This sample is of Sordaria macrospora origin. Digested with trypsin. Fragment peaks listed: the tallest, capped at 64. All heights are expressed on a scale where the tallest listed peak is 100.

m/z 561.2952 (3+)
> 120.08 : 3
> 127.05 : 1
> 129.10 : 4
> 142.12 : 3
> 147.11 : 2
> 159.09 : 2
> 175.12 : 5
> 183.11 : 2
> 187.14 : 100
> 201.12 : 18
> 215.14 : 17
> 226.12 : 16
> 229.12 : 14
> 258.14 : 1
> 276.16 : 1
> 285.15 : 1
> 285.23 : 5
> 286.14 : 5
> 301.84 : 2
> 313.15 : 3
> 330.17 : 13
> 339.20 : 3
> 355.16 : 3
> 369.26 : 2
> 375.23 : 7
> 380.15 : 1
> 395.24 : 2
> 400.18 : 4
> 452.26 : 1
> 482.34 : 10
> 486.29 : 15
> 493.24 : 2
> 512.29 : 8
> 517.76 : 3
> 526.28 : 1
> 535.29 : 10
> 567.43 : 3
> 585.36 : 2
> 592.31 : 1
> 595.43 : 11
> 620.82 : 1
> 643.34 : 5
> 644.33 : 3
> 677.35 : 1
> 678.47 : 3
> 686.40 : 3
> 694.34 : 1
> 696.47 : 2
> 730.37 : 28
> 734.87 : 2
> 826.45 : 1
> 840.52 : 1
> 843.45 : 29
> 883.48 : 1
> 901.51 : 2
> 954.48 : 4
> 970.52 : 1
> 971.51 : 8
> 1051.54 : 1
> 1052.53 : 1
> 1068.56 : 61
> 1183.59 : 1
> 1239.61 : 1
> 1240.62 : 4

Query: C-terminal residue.
R = arginine.

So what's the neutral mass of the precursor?
From (m/z − 1.00728) × 3 we get 1680.864 Da.

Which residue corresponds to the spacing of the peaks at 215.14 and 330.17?
A residue mass of 115.03, that of aspartate (D), matches the observed gap of 115.03.

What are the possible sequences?
TLDLGNPQLSMHSIR [0.99]

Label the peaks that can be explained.
y1 175.12
int. LS-18 183.11
a2 187.14
int. LS 201.12
b2 215.14
int. PQ 226.12
int. LD 229.12
int. LGN 285.15
int. DLG 286.14
b3 330.17
int. PQL 339.20
y3 375.23
int. DLGN 400.18
y4 512.29
y9-17^2 526.28
y5 643.34
b7-17 694.34
y6 730.37
y7 843.45
y8-17 954.48
y8 971.51
y9-17 1051.54
y9 1068.56
Likely co-fragmented peptide: RLVLITSGGTTVPLEK, 3+, precursor 562.01. Ions: y1 147.11, y2 276.16, b3 369.26, b4 482.34, y4 486.29, y5 585.36, b5 595.43